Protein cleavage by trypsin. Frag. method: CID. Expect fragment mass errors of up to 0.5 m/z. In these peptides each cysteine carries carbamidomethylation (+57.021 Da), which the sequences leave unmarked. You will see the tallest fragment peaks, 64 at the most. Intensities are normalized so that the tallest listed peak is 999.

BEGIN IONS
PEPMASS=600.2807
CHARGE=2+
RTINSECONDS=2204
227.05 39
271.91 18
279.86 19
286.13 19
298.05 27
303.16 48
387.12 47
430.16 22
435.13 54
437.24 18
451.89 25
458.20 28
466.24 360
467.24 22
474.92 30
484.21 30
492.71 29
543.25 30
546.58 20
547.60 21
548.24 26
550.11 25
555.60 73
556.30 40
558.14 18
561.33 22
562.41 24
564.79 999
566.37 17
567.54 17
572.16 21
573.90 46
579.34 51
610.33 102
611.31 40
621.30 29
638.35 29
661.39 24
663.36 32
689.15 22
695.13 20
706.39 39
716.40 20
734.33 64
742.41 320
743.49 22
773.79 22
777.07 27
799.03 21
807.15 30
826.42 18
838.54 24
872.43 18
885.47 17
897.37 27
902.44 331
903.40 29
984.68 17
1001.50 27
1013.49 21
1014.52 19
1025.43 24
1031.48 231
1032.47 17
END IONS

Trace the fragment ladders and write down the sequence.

The precursor sits at m/z 600.2807 with charge 2+, so the neutral mass is 1198.547 Da.

Reading the y ions from the C-terminus, with water plus a proton (19.018) as the start:
y2 303.16: +284.14 = a mass that would fit F + H, or H + M(+15.99), or K/Q + R
y3 466.24: +163.08 = Y
y4 579.34: +113.10 = L/I
y5 742.41: +163.07 = Y
y6 902.44: +160.03 = C(+57.02)
y7 1031.48: +129.04 = E
The whole peptide (MH+) lies 168.07 above the last y ion, matching a mass that would fit A + P

With a proton (1.007) as the starting point, the b ladder from the N-terminus reads:
b 458.20: +457.19 = residues left unassigned
b 621.30: +163.10 = Y
b 734.33: +113.03 = L/I
b 897.37: +163.04 = Y
b 1025.43: +128.06 = K/Q
From: last b ion; to: whole peptide (MH+ - H2O); difference: 156.11 = R

That gives {168.07}ECYLY(K/Q)R; these steps do not settle the rest. Read L as L or I.

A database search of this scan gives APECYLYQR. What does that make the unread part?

The gap of 168.07 is AP, calculated 168.090.
Calculated mass 1198.544 Da; observed 1198.547 Da.

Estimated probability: 99%
Peaks accounted for: y2+ = 303.16 | a4+ = 430.16 | b4+ = 458.20 | y3+ = 466.24 | y3+ isotope = 467.24 | y4-H2O+ = 561.33 | y4-NH3+ = 562.41 | y8++ = 564.79 | y4+ = 579.34 | b5+ = 621.30 | a6+ = 706.39 | b6-H2O+ = 716.40 | b6+ = 734.33 | y5+ = 742.41 | y5+ isotope = 743.49 | b7+ = 897.37 | y6+ = 902.44 | y6+ isotope = 903.40 | y7-H2O+ = 1013.49 | b8+ = 1025.43 | y7+ = 1031.48 | y7+ isotope = 1032.47